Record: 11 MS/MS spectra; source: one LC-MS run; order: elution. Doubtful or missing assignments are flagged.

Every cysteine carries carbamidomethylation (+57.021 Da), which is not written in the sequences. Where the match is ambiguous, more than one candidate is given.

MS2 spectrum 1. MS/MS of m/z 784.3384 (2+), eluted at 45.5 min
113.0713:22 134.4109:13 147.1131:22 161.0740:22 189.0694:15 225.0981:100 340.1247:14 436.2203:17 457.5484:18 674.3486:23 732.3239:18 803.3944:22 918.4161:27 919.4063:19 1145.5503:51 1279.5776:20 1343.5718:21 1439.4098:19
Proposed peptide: SHDGM[+15.9949]TEENLYQK (75%)
Observed mass: 1566.662 Da
Ions assigned: [(147.1131, "y1"), (225.0981, "b2"), (340.1247, "b3"), (1279.5776, "y11-CH4SO"), (1343.5718, "y11")]

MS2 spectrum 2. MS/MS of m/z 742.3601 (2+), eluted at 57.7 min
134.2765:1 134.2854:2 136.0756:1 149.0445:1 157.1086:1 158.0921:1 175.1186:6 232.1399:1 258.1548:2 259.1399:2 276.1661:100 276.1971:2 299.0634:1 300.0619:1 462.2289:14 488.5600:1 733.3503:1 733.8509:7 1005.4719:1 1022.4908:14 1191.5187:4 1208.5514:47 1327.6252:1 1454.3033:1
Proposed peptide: RTYGLSATGDADTR (90%)
Molecular formula: C60H98N20O24; Intensity explained: 94%; Observed mass: 1482.706 Da
Ions assigned: [(136.0756, "Y immonium"), (157.1086, "y1-H2O"), (158.0921, "y1-NH3"), (175.1186, "y1"), (258.1548, "b2"), (259.1399, "y2-NH3"), (276.1661, "y2"), (462.2289, "y4"), (733.3503, "precursor-H2O 2+"), (733.8509, "precursor-NH3 2+"), (1005.4719, "b10-NH3"), (1022.4908, "b10"), (1191.5187, "b12-NH3"), (1208.5514, "b12"), (1327.6252, "y13")]

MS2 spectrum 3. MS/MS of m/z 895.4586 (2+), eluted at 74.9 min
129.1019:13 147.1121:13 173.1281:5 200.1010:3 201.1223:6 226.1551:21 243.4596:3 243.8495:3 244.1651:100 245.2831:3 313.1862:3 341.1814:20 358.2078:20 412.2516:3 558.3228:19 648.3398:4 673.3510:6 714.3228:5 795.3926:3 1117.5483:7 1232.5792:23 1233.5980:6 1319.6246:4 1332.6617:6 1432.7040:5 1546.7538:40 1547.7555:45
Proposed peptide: not identified
Observed mass: 1788.903 Da

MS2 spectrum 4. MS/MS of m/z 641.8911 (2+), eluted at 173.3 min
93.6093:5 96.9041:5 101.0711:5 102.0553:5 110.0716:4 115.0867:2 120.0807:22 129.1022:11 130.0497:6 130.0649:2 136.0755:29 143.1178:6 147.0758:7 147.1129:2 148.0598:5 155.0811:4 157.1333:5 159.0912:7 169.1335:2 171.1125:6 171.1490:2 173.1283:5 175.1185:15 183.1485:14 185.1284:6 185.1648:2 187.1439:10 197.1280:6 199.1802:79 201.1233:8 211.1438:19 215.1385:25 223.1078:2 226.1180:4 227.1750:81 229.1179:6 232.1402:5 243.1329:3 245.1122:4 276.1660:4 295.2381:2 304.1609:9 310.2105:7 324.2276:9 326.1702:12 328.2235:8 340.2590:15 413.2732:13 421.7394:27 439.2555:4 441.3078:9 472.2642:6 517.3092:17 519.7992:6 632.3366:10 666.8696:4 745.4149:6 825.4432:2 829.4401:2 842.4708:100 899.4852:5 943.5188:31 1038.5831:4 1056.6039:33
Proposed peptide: LLLTPLDQLSR[+14.0157] (30%); alternatively LLLTPLD[+14.0157]QLSR (25%)
Observed mass: 1281.768 Da
Ions assigned for the first candidate: [(101.0711, "Q immonium"), (173.1283, "LS-CO internal"), (183.1485, "PL-CO internal"), (187.1439, "LT-CO internal"), (197.1280, "LT-H2O internal"), (199.1802, "a2"), (201.1233, "LS internal"), (211.1438, "PL internal"), (215.1385, "LT internal"), (227.1750, "b2"), (229.1179, "LD internal"), (276.1660, "y2"), (310.2105, "LLT-H2O internal"), (326.1702, "PLD internal"), (328.2235, "LLT internal"), (340.2590, "b3"), (421.7394, "y7 2+"), (441.3078, "b4"), (472.2642, "y8 2+"), (517.3092, "y4"), (519.7992, "y9-H2O 2+"), (632.3366, "y5"), (745.4149, "y6"), (825.4432, "y7-NH3"), (842.4708, "y7"), (943.5188, "y8"), (1038.5831, "y9-H2O"), (1056.6039, "y9")]

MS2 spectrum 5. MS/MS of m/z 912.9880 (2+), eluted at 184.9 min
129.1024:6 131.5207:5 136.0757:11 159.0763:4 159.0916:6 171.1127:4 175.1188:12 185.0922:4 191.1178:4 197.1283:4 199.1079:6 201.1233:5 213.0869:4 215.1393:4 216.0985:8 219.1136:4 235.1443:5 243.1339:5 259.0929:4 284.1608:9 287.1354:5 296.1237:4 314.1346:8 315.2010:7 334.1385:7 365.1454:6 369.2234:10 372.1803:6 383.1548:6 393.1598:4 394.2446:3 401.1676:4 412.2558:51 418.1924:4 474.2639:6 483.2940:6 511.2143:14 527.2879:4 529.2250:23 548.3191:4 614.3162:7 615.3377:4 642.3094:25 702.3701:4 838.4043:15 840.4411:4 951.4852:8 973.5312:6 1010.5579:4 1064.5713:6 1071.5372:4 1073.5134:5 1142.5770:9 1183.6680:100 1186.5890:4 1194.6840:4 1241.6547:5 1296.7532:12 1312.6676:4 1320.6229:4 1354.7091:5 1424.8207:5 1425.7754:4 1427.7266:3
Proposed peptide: DPTSQIPIEELQLSVR (90%)
Molecular formula: C79H133N21O28; Intensity explained: 49%; From protein: DNA-directed RNA polymerase subunit alpha (rpoA, K9VNH4); Observed mass: 1823.961 Da
Ions assigned: [(171.1127, "PT-CO internal"), (175.1188, "y1"), (185.0922, "a2"), (199.1079, "PT internal"), (201.1233, "LS internal"), (213.0869, "b2"), (215.1393, "IE-CO internal"), (216.0985, "SQ internal"), (243.1339, "IE internal"), (259.0929, "EE internal"), (296.1237, "b3-H2O"), (314.1346, "b3"), (383.1548, "b4-H2O"), (401.1676, "b4"), (511.2143, "b5-H2O"), (529.2250, "b5"), (614.3162, "a6"), (642.3094, "b6"), (973.5312, "y8"), (1183.6680, "y10"), (1296.7532, "y11"), (1424.8207, "y12")]

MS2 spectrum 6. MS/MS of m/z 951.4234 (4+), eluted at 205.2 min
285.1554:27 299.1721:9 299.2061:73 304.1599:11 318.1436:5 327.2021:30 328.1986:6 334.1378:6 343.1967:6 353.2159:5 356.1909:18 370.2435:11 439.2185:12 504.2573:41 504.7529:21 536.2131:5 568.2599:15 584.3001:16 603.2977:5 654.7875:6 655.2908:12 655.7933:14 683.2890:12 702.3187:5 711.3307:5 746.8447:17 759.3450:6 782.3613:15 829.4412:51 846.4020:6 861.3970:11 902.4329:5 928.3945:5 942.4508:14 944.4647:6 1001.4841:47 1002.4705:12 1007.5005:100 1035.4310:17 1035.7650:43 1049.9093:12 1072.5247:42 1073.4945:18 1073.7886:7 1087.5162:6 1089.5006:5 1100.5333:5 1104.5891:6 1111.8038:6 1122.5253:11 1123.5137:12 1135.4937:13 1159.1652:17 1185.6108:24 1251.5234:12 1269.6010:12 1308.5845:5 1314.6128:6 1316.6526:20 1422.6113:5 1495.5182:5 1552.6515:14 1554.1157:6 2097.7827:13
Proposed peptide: IGGVAADLPYGWVDKCEDFCDYFDPKVDEYEK via the M+2 peak (90%)
Molecular formula: C172H242N38O56S2; Intensity explained: 48%; Observed mass: 3801.664 Da (M+2 peak)
Ions assigned: [(285.1554, "GGVA internal"), (299.1721, "GVAA internal"), (299.2061, "a4"), (304.1599, "y7 3+"), (318.1436, "PYG internal"), (327.2021, "b4"), (343.1967, "VDK internal"), (439.2185, "y3"), (504.2573, "y8 2+"), (568.2599, "y4"), (584.3001, "b7"), (683.2890, "y5"), (782.3613, "y6"), (1007.5005, "y8"), (1035.4310, "y24 3+"), (1035.7650, "y24 3+ iso1"), (1122.5253, "y9"), (1251.5234, "y19 2+"), (1269.6010, "y10"), (1422.6113, "y22 2+"), (1552.6515, "y24 2+")]

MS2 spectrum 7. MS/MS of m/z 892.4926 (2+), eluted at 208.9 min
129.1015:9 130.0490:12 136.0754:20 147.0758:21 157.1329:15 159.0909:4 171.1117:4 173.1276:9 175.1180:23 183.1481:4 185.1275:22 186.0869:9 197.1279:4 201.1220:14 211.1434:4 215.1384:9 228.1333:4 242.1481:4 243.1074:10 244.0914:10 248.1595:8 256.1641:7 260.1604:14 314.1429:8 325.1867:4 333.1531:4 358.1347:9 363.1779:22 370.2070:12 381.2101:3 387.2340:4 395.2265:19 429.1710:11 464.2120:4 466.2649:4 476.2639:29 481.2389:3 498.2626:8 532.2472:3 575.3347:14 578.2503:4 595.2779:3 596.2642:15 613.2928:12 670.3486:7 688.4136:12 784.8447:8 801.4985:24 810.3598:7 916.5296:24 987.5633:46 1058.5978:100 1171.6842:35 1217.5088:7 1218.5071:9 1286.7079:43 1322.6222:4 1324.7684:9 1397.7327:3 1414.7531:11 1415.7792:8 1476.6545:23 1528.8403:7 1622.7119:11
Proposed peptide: LAANQDIAADLLVLGMR (99%)
Molecular formula: C77H134N22O24S; Intensity explained: 65%; Observed mass: 1782.971 Da
Ions assigned: [(157.1329, "a2"), (171.1117, "LG internal"), (175.1180, "y1"), (185.1275, "b2"), (186.0869, "AN internal"), (243.1074, "NQ internal"), (244.0914, "QD internal"), (256.1641, "b3"), (314.1429, "ANQ internal"), (358.1347, "NQD internal"), (363.1779, "y3"), (370.2070, "b4"), (429.1710, "ANQD internal"), (476.2639, "y4"), (481.2389, "b5-NH3"), (498.2626, "b5"), (575.3347, "y5"), (595.2779, "b6-H2O"), (596.2642, "b6-NH3"), (613.2928, "b6"), (688.4136, "y6"), (801.4985, "y7"), (916.5296, "y8"), (987.5633, "y9"), (1058.5978, "y10"), (1171.6842, "y11"), (1286.7079, "y12"), (1397.7327, "y13-NH3"), (1414.7531, "y13")]

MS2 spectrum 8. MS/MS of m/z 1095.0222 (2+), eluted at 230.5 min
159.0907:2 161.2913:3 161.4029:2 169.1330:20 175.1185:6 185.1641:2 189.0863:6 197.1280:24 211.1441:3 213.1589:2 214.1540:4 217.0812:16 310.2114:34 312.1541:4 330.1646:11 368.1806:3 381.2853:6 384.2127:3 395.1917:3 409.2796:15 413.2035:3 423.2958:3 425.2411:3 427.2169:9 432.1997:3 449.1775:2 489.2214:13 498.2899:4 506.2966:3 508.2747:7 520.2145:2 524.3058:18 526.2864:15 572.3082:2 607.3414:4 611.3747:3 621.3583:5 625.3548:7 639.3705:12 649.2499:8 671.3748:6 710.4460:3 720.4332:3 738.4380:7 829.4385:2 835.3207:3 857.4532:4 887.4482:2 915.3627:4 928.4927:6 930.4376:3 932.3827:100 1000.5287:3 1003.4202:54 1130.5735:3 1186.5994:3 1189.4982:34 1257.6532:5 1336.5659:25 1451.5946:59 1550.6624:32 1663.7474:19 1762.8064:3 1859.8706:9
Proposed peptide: SELPVLVDFWAPWCGPCR (99%)
Molecular formula: C101H145N25O26S2; Intensity explained: 90%; Observed mass: 2188.030 Da
Ions assigned: [(159.0907, "W immonium"), (169.1330, "PV-CO internal"), (175.1185, "y1"), (185.1641, "VL-CO internal"), (189.0863, "a2"), (197.1280, "PV internal"), (211.1441, "LP internal"), (213.1589, "VL internal"), (217.0812, "b2"), (310.2114, "LPV internal"), (312.1541, "b3-H2O"), (330.1646, "b3"), (409.2796, "PVLV internal"), (423.2958, "LPVL internal"), (427.2169, "b4"), (432.1997, "y3"), (449.1775, "DFW internal"), (489.2214, "y4"), (498.2899, "a5"), (508.2747, "b5-H2O"), (520.2145, "DFWA internal"), (524.3058, "PVLVD internal"), (526.2864, "b5"), (611.3747, "a6"), (621.3583, "b6-H2O"), (639.3705, "b6"), (649.2499, "y5"), (671.3748, "PVLVDF internal"), (710.4460, "a7"), (720.4332, "b7-H2O"), (738.4380, "b7"), (915.3627, "y7-NH3"), (930.4376, "y15 2+"), (932.3827, "y7"), (1000.5287, "b9"), (1003.4202, "y8"), (1186.5994, "b10"), (1189.4982, "y9"), (1257.6532, "b11"), (1336.5659, "y10"), (1451.5946, "y11"), (1550.6624, "y12"), (1663.7474, "y13"), (1762.8064, "y14"), (1859.8706, "y15")]

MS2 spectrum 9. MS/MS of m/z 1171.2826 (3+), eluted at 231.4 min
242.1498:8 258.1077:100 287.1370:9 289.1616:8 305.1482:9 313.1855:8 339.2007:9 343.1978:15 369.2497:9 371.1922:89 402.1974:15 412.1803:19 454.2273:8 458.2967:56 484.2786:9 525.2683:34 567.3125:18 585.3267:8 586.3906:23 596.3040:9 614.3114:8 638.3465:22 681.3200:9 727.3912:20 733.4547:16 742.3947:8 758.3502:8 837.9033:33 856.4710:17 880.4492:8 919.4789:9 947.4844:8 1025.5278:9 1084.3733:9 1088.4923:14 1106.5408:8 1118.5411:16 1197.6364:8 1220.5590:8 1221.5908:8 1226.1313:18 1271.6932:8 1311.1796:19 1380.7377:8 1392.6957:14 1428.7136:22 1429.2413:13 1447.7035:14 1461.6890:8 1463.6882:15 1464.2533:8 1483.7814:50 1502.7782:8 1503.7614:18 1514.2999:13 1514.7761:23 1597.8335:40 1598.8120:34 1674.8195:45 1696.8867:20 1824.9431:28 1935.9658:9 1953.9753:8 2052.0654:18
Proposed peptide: DAALITAAYGLGENVVQGAVNPDEYFVFKPTLK via the M+1 peak (99%)
Molecular formula: C162H248N38O49; Intensity explained: 56%; Observed mass: 3510.826 Da (M+1 peak)
Ions assigned: [(258.1077, "b3"), (313.1855, "NVV internal"), (343.1978, "a4"), (369.2497, "AALI internal"), (371.1922, "b4"), (458.2967, "y4"), (484.2786, "b5"), (567.3125, "b6-H2O"), (585.3267, "b6"), (586.3906, "y5"), (638.3465, "b7-H2O"), (727.3912, "b8"), (733.4547, "y6"), (742.3947, "y12 2+"), (947.4844, "b10"), (1197.6364, "y21 2+"), (1226.1313, "y22 2+"), (1271.6932, "y10"), (1311.1796, "y24 2+"), (1392.6957, "y25 2+"), (1483.7814, "y12"), (1514.2999, "y28 2+"), (1597.8335, "y13"), (1696.8867, "y14"), (1824.9431, "y16"), (1935.9658, "y17-NH3"), (2052.0654, "y18")]

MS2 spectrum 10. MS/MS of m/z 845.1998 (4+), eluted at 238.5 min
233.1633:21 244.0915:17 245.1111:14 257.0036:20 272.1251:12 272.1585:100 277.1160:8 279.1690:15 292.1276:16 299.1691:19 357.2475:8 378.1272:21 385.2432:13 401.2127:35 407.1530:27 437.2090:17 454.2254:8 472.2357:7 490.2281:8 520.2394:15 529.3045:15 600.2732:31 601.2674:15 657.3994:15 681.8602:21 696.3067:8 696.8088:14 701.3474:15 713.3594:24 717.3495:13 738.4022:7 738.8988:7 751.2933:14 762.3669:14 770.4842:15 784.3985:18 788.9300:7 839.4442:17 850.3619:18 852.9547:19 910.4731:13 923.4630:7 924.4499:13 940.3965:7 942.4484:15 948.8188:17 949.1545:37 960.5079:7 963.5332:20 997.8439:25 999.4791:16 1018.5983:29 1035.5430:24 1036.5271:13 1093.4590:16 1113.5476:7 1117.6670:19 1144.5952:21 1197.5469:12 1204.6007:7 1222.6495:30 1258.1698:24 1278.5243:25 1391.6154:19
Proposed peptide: TGVLFDDVAGVEEAKEELQEVVTFLKKPER via the M+2 peak (60%)
Observed mass: 3376.770 Da (M+2 peak)
Ions assigned: [(401.2127, "y3"), (529.3045, "y4"), (657.3994, "y5"), (770.4842, "y6"), (1018.5983, "y8"), (1117.6670, "y9")]

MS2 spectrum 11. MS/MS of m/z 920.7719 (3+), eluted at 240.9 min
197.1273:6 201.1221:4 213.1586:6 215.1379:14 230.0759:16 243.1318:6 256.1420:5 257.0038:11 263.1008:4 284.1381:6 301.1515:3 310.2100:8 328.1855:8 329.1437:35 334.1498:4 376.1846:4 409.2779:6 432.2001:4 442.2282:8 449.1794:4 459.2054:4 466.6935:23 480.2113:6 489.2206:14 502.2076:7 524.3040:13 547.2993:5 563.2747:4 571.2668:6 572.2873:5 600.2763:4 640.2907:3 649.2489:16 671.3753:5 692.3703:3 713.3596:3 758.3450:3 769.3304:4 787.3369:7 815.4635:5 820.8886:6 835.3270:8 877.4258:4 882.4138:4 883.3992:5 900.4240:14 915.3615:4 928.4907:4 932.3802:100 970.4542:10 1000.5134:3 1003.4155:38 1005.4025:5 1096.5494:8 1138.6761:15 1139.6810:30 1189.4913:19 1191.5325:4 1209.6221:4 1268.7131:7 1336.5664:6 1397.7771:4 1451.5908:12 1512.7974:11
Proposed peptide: NDVLESELPVLVDFWAPWCGPCR via the M+1 peak (99%)
Molecular formula: C125H183N31O36S2; Intensity explained: 75%; Observed mass: 2759.294 Da (M+1 peak)
Ions assigned: [(197.1273, "PV internal"), (213.1586, "VL internal"), (215.1379, "LE-CO internal"), (230.0759, "b2"), (243.1318, "LE internal"), (256.1420, "PW-CO internal"), (263.1008, "DF internal"), (284.1381, "PW internal"), (301.1515, "a3"), (310.2100, "LPV internal"), (328.1855, "DVL internal"), (329.1437, "b3"), (334.1498, "FW internal"), (409.2779, "PVLV internal"), (432.2001, "y3"), (442.2282, "b4"), (449.1794, "DFW internal"), (459.2054, "LESE internal"), (466.6935, "y7 2+"), (489.2206, "y4"), (502.2076, "y8 2+"), (524.3040, "PVLVD internal"), (571.2668, "b5"), (640.2907, "b6-H2O"), (649.2489, "y5"), (671.3753, "PVLVDF internal"), (769.3304, "b7-H2O"), (787.3369, "b7"), (835.3270, "y6"), (882.4138, "b8-H2O"), (883.3992, "b8-NH3"), (900.4240, "b8"), (915.3615, "y7-NH3"), (932.3802, "y7"), (1003.4155, "y8"), (1096.5494, "b10"), (1189.4913, "y9"), (1209.6221, "b11"), (1336.5664, "y10"), (1451.5908, "y11")]

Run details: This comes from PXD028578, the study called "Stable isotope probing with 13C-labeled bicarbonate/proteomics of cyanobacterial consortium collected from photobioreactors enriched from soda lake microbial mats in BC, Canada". The origin of the sample is Phormidium sp. OSCR. Cell pellets lysed in SDT buffer with bead beating and heating; FASP tryptic digestion; nanoLC on 50 cm PepMap C18 column, 260 min gradient, Q Exactive Plus Orbitrap; 13C/12C of peptides by Calis-p. Sample conditions: material: cell pellet; treatment: 13C-bicarbonate (2% 13C); setting: stirred photobioreactor, 16:8 h light:dark. Digestion was done with trypsin. Fragmentation type: HCD.